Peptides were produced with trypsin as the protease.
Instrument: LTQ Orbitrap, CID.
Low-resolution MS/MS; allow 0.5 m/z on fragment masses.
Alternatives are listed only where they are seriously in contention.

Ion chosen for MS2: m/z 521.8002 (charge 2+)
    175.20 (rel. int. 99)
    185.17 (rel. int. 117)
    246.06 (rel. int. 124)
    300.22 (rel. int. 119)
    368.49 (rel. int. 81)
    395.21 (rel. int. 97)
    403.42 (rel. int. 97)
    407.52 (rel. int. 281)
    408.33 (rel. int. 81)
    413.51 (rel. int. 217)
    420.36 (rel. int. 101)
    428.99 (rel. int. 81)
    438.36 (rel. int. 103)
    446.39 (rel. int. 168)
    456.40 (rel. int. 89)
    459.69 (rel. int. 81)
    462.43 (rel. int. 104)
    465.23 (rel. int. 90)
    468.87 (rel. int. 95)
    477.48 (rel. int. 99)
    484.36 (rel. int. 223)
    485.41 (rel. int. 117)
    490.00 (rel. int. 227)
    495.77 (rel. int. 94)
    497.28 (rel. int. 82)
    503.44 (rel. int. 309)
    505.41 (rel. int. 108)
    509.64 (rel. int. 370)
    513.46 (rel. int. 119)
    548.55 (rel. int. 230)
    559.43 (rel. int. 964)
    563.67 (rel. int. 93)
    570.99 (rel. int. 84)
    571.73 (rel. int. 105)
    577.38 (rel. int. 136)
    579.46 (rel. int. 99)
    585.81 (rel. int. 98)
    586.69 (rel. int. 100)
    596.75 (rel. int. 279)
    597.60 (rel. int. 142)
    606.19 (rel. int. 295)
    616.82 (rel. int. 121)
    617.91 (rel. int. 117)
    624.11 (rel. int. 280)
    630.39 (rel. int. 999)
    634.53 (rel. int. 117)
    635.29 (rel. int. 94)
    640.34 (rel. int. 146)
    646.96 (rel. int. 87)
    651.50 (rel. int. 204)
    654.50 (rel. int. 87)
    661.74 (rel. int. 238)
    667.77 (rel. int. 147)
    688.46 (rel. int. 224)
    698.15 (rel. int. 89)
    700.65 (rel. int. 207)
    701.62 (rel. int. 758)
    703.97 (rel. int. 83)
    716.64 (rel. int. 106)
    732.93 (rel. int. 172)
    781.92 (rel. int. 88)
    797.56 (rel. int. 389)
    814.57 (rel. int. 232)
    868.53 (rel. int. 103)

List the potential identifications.
IDIAAIEAAR
Confidence in the match: 99%

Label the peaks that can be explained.
175.20 = y1, 446.39 = y4, 484.36 = b5, 559.43 = y5, 579.46 = b6-H2O, 630.39 = y6, 701.62 = y7, 797.56 = b8, 814.57 = y8, 868.53 = b9

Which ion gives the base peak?
mz=630.39; ion=y6; description=the last 6 residues (AIEAAR), charge 1+

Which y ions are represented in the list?
y1, y4, y5, y6, y7 and y8.